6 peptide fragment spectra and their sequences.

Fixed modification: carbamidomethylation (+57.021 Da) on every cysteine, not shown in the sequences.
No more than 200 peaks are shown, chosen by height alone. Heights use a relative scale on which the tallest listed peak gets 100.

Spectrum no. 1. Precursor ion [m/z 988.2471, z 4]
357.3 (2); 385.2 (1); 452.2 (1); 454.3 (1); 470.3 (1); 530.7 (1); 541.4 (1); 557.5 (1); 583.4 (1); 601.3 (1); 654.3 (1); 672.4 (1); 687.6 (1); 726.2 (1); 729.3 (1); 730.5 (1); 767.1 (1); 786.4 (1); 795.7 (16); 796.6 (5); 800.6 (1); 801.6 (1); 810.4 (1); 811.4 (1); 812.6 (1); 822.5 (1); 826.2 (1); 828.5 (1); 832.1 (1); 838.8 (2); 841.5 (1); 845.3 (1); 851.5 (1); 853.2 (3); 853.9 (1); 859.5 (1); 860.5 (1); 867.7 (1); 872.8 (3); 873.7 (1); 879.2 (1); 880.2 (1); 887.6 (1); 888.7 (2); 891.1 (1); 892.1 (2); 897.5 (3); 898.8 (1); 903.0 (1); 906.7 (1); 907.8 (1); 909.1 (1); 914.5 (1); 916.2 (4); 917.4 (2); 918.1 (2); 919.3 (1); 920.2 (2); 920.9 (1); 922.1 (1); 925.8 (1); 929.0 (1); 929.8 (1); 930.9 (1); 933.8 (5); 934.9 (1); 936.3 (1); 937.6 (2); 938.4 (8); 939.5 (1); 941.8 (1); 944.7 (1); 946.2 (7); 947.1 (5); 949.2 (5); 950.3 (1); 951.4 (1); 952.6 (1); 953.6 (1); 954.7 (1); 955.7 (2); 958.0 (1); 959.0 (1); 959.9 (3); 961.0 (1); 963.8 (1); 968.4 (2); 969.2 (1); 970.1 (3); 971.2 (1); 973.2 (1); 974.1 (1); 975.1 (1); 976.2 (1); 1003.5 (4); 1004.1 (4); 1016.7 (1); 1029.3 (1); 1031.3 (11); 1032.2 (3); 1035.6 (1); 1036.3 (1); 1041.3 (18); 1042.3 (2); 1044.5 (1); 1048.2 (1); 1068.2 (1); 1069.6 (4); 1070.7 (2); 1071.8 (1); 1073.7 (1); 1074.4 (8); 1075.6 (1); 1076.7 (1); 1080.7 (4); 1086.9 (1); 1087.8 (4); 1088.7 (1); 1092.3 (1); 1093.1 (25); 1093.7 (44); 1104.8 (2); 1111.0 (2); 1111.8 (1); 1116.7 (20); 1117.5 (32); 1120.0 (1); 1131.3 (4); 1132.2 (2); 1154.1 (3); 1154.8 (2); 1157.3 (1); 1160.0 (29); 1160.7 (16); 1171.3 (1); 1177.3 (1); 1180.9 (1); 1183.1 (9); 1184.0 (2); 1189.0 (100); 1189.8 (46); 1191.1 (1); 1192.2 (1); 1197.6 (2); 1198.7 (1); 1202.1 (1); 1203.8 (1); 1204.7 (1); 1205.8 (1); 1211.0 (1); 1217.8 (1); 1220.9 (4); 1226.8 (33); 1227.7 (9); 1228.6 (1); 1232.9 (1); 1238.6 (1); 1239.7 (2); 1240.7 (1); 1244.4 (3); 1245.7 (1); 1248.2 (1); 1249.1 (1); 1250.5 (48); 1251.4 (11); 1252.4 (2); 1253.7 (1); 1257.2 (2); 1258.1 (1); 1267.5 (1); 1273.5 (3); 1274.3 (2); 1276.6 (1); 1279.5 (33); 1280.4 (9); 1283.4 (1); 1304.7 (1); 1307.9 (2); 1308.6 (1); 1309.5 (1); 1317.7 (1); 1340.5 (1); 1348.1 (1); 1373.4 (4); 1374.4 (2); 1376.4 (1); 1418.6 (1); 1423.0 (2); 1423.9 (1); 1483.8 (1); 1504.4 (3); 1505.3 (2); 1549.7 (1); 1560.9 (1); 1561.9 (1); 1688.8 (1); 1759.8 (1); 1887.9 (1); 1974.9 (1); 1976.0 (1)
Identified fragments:
1069.6 y9
795.7 y14++
853.2 y15++
946.2 y17++
1031.3 y19++
1087.8 y20++
1131.3 y21++
1373.4 y25++
1504.4 y27++
1003.5 y27+++
1041.3 y28+++
1093.1 y30+++
1116.7 y31+++
1160.0 y32+++
1183.1 y33-NH3+++ or y33-H2O+++
1189.0 y22++ or y33+++
1070.7 y9 iso1
Top hit: ISALSEAGVIYVMTHDSIGLGEDGPTHQPIEHLASFR as its M+2 isotope (very strong, 99%)
Elemental formula: C174H271N47O56S
From protein: transketolase (KP509_07G039000, A0A8T2UDM8)

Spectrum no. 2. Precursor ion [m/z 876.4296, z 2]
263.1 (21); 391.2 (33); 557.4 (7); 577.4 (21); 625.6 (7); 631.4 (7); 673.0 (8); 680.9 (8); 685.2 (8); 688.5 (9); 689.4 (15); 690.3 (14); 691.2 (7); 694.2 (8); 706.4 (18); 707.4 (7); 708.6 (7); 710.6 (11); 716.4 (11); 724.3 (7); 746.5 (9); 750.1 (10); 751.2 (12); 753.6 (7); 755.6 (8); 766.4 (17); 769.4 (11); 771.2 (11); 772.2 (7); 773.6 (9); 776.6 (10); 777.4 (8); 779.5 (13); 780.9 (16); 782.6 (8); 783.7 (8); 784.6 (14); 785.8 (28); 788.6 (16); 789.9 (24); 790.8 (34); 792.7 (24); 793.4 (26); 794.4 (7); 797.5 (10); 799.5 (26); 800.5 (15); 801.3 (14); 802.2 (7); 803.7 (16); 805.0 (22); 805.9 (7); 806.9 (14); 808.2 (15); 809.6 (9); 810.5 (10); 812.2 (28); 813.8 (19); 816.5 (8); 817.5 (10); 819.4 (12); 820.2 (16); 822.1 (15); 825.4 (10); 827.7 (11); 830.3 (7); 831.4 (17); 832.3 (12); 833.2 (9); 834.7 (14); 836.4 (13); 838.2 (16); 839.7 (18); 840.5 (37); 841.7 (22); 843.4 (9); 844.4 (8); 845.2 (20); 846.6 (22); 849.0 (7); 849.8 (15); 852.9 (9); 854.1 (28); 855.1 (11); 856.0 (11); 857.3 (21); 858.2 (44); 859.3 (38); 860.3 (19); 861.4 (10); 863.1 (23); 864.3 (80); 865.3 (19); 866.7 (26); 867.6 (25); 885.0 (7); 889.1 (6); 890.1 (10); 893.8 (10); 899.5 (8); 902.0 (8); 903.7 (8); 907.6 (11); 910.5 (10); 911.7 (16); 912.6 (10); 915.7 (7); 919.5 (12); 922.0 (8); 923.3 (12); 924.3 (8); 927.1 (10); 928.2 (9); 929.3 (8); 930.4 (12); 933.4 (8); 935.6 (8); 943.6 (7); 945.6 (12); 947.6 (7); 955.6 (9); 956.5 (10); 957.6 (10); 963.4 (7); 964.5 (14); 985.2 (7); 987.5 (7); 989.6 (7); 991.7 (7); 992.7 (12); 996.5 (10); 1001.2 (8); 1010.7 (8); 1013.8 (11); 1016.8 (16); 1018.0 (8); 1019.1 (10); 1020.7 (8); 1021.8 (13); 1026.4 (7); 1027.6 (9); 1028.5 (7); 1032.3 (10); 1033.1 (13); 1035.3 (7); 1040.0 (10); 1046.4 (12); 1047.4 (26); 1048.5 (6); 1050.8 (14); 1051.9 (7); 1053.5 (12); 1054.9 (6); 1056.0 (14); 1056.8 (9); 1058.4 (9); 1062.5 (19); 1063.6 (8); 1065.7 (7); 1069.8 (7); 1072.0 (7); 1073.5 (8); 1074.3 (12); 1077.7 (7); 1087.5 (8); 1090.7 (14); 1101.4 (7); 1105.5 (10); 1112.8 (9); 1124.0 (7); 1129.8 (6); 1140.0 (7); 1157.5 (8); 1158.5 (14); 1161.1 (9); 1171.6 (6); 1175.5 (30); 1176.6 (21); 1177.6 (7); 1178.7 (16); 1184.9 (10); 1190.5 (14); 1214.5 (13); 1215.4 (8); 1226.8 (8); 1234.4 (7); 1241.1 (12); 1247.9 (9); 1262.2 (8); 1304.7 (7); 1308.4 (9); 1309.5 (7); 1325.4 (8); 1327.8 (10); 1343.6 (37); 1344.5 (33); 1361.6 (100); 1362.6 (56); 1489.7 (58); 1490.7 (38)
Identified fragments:
263.1 y2
391.2 y3
706.4 y6
819.4 y7
947.6 y8
1062.5 y9
1304.7 y11
790.8 y13++
690.3 b6
933.4 b8
1361.6 b12
1489.7 b13
689.4 y6-NH3
1157.5 b10-H2O
1158.5 b10-NH3
1343.6 b12-H2O
1175.5 y10 or b10
691.2 b6 iso1
707.4 y6 iso1
1063.6 y9 iso1
1344.5 b12-H2O iso1
1362.6 b12 iso1
1490.7 b13 iso1
Top hit: GDFQELDQLESVKPF (very strong, 99%)
Elemental formula: C79H118N18O27
Precursor mass error: +1.9 ppm
From protein: 2-hydroxyacyl-CoA lyase (KP509_25G075700, A0A8T2RUJ0)

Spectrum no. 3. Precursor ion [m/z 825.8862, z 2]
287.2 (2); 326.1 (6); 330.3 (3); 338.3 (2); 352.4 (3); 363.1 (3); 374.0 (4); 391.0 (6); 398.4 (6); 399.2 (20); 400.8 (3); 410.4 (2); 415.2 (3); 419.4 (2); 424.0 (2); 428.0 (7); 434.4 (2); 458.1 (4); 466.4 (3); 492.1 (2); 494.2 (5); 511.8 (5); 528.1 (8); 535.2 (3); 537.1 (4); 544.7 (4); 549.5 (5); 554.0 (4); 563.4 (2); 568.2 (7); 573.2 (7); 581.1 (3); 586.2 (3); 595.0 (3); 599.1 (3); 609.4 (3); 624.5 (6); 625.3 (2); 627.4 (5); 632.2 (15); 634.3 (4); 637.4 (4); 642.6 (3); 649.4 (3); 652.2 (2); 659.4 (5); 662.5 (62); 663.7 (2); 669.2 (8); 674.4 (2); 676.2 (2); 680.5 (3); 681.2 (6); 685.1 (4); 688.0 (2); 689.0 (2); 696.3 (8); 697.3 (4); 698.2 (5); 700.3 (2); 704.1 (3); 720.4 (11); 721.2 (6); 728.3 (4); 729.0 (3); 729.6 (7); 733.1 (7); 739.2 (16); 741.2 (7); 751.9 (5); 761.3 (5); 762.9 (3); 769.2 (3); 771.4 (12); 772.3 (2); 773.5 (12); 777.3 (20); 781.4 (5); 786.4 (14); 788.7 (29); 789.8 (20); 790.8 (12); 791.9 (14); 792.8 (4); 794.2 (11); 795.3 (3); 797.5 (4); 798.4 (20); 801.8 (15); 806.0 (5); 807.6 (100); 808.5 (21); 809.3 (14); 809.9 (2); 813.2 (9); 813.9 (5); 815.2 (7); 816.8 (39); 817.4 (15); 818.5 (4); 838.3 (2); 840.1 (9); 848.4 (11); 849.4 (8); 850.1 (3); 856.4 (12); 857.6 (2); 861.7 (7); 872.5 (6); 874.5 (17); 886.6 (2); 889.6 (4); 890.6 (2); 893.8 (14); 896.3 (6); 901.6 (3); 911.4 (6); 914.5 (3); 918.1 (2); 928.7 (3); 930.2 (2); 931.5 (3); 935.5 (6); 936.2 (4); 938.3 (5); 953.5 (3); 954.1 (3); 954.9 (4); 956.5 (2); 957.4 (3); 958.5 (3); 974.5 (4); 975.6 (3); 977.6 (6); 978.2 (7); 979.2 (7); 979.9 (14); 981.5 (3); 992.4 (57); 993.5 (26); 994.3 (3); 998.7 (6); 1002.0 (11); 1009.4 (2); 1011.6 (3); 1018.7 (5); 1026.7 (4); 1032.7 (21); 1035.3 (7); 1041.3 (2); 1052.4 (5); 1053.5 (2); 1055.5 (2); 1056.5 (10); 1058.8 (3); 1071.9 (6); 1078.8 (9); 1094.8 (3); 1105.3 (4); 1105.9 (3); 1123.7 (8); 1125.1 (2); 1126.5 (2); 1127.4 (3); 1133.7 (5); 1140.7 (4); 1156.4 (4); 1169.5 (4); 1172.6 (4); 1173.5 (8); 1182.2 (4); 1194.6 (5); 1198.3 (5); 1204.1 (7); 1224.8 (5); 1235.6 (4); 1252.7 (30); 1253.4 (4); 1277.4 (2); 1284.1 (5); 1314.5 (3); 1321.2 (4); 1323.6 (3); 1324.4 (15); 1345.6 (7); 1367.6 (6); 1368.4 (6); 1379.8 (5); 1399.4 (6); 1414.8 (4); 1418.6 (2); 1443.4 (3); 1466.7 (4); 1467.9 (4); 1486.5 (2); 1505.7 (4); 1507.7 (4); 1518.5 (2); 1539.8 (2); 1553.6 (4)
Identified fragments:
720.4 y7
848.4 y9
935.5 y10
992.4 y11
1123.7 y12
1252.7 y13
1367.6 y14
1466.7 y15
399.2 b4
659.4 b6
874.5 b9
931.5 b10
974.5 y11-H2O
856.4 b9-H2O
1172.6 b13-H2O
777.3 y8 or y16++
816.8 parent-H2O++
721.2 y7 iso1
993.5 y11 iso1
1368.4 y14 iso1
1467.9 y15 iso1
Top hit: PSVDEMGSAGGTTSNLK (very strong, 99%)
Elemental formula: C66H111N19O28S
Precursor mass error: +0.7 ppm
From protein: Caffeoyl-CoA O-methyltransferase (KP509_16G046300, A0A8T2SZZ0)

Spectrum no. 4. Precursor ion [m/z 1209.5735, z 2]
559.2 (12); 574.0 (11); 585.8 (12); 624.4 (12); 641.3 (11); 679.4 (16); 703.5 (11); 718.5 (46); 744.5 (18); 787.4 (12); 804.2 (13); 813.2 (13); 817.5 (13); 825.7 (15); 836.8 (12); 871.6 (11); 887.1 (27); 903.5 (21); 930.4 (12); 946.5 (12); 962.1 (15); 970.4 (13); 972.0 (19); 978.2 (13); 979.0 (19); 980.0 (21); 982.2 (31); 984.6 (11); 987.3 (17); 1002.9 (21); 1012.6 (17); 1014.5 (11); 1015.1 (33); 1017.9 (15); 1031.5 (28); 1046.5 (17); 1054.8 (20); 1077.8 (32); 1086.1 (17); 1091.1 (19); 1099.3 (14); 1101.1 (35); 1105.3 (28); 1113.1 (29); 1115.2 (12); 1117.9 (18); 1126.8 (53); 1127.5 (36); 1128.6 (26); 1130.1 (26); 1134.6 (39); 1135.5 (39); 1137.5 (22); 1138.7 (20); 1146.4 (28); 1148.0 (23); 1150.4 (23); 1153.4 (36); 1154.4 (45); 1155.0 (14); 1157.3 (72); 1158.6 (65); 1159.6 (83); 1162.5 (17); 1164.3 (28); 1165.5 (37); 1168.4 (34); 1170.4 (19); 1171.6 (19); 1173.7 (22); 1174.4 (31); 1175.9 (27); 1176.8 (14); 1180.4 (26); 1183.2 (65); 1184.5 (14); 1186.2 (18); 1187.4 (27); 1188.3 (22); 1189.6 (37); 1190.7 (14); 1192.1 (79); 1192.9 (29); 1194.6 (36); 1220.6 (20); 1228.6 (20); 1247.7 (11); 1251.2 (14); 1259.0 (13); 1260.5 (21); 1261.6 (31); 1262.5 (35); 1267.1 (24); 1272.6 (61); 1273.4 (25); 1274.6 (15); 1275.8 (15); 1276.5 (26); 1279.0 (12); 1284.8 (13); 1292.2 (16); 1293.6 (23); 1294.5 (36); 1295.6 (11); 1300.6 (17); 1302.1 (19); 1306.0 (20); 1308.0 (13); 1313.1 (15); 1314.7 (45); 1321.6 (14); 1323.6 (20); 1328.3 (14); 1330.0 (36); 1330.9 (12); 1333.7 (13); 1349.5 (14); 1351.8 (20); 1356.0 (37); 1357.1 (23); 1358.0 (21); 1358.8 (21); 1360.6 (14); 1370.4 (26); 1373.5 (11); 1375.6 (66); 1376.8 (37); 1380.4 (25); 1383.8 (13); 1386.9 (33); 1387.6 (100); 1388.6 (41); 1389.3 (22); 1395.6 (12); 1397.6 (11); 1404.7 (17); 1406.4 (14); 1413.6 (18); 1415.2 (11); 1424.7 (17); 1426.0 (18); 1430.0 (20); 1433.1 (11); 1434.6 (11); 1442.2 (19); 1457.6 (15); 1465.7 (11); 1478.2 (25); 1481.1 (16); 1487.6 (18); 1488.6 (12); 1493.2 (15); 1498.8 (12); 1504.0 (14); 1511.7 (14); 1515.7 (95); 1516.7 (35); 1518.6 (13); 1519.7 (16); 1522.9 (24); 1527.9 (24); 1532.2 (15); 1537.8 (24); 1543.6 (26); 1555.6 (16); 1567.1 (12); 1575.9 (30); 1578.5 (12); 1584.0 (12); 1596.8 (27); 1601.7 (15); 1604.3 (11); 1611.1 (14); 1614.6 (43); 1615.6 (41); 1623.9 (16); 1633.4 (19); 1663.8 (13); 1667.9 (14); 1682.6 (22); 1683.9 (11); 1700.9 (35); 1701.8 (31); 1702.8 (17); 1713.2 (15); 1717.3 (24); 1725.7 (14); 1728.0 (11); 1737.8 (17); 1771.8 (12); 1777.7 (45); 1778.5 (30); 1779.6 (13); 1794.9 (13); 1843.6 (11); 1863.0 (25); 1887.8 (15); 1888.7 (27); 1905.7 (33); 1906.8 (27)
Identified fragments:
718.5 y6
817.5 y7
946.5 y8
1158.6 y10
1272.6 y11
1387.6 y12
1515.7 y13
1614.6 y14
1777.7 y15
1905.7 y16
903.5 b8
1031.5 b9
1601.7 b14
1700.9 b15
624.4 b6-NH3
787.4 b7-NH3
1014.5 b9-NH3
1388.6 y12 iso1
1516.7 y13 iso1
1615.6 y14 iso1
1701.8 b15 iso1
1906.8 y16 iso1
Top hit: TLQAVQYVQDNPDEVCPAGWK (very strong, 99%)
Elemental formula: C106H160N28O35S
Precursor mass error: +0.1 ppm
From protein: thioredoxin-dependent peroxiredoxin (KP509_26G053500, A0A8T2RKZ8)

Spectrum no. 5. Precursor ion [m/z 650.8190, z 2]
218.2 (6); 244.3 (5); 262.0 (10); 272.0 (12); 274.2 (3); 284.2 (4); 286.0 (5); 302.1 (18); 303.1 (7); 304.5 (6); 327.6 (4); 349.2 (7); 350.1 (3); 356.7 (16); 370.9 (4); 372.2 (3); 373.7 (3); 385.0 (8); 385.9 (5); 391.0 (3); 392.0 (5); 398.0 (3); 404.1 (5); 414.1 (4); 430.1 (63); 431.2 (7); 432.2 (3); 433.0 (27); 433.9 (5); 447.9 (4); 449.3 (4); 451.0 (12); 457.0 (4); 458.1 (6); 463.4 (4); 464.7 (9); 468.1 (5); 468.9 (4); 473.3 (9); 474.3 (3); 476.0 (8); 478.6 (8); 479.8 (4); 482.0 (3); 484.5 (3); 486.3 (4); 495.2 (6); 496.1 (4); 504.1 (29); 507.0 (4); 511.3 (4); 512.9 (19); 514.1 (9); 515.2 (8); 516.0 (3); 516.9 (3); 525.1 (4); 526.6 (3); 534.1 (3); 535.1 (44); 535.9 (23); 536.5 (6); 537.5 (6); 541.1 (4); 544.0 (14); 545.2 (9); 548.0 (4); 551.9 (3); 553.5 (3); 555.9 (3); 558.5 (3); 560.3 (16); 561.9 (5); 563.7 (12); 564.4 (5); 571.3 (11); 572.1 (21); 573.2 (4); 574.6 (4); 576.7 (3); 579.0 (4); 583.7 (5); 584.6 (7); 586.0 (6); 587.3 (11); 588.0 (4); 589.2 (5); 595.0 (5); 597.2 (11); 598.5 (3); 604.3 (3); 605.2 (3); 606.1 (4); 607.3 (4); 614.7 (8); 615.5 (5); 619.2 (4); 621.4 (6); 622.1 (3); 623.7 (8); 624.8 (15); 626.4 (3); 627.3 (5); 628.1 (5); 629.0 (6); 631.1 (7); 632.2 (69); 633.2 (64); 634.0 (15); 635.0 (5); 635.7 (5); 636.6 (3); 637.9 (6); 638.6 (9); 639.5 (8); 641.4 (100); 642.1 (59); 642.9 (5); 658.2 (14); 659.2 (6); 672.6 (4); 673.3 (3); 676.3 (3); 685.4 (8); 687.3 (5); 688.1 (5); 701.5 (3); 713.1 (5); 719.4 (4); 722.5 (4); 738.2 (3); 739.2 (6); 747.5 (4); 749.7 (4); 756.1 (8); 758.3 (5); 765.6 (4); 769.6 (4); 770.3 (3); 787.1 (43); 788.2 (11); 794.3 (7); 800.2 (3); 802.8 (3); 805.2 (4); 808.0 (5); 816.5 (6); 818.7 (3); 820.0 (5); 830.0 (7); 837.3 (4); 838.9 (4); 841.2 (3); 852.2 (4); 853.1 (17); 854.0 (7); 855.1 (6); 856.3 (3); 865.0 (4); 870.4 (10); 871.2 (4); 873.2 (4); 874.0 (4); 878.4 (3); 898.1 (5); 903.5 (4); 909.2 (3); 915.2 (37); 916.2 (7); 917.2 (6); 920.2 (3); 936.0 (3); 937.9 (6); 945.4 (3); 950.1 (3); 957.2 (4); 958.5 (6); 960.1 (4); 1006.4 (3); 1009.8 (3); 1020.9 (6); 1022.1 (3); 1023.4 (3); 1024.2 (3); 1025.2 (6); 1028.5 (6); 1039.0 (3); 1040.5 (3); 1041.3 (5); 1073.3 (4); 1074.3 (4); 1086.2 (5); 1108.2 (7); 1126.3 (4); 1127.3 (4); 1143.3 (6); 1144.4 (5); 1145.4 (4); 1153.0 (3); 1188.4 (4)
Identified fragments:
870.4 y7
272.0 b3
430.1 b5
544.0 b6
758.3 b8
641.4 parent-H2O++
431.2 b5 iso1
871.2 y7 iso1
Top hit: TVAGTNVDTHER as its M+1 isotope (strong, 85%)
Elemental formula: C52H86N18O21
From protein: mitogen-activated protein kinase kinase kinase (KP509_25G050800, A0A8T2RQA1)

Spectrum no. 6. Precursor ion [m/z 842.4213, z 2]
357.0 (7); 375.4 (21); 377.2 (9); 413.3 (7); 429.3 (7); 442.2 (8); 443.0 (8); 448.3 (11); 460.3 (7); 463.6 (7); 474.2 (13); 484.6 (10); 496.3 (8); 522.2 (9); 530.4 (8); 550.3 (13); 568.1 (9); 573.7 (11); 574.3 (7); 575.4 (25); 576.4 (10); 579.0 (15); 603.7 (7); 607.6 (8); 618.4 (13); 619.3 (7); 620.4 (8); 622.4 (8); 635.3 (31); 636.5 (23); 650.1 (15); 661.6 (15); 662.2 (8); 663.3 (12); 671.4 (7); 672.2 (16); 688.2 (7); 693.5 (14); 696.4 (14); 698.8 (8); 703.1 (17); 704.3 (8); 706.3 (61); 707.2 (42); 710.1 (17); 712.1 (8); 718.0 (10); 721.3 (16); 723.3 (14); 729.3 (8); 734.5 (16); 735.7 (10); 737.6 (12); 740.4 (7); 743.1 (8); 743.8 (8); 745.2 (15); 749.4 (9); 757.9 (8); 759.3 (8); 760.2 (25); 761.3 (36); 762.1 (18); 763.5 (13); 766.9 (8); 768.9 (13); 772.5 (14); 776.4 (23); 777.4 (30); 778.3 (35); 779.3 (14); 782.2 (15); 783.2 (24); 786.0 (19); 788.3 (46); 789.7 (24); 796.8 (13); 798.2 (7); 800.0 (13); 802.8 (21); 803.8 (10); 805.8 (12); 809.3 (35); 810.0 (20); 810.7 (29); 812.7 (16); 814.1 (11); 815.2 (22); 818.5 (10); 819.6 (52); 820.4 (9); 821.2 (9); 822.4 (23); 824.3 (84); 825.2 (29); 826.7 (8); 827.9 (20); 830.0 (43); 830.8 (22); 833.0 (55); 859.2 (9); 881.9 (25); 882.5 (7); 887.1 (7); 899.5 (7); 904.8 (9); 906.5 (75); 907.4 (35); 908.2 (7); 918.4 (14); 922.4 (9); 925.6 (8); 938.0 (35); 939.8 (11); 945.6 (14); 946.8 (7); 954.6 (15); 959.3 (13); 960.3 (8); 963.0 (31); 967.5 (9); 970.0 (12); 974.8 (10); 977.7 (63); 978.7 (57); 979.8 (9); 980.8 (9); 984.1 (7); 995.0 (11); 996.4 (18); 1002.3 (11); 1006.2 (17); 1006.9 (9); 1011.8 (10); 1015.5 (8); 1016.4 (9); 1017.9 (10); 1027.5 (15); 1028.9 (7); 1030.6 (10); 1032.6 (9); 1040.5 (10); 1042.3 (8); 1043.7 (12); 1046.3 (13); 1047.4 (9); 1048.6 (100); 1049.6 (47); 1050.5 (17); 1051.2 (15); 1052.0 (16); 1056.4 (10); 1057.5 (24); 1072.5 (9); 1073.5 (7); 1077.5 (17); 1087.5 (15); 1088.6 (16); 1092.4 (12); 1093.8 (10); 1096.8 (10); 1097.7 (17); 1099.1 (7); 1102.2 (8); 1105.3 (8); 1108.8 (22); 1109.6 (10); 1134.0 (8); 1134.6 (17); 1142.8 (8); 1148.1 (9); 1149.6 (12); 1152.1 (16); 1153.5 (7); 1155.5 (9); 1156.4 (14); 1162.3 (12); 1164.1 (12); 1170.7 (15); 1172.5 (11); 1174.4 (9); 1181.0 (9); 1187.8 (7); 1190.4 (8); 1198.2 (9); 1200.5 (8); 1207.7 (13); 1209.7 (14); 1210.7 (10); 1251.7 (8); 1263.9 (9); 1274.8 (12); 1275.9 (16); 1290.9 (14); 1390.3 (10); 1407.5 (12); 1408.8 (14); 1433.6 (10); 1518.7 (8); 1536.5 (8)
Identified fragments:
575.4 y5
819.6 y7
906.5 y8
977.7 y9
1048.6 y10
522.2 b4
635.3 b5
706.3 b6
777.4 b7
1209.7 b11
1030.6 y10-H2O
688.2 b6-H2O
759.3 b7-H2O
1518.7 b14-H2O
833.0 parent-H2O++
576.4 y5 iso1
907.4 y8 iso1
1049.6 y10 iso1
1210.7 b11 iso1
Top hit: DYENLAASIMTVVEK as its M+1 isotope (very strong, 99%)
Elemental formula: C73H119N17O26S
From protein: Uncharacterized protein (KP509_08G055400, A0A8T2UDD4)

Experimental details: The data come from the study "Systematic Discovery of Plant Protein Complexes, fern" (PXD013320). Organism(s): Ceratopteris richardii. Native protein complexes of fern (Ceratopteris richardii) frond extract were separated by size exclusion chromatography to profile co-fractionating proteins. Runs are consecutive fractions of a single separation, with no treatment comparison. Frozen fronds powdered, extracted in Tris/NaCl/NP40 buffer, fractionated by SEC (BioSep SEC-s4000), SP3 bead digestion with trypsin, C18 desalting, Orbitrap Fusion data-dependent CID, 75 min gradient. Digestion enzyme: trypsin. Acquisition was done on Orbitrap Fusion. The fragment scans are low resolution (about ±0.5 m/z).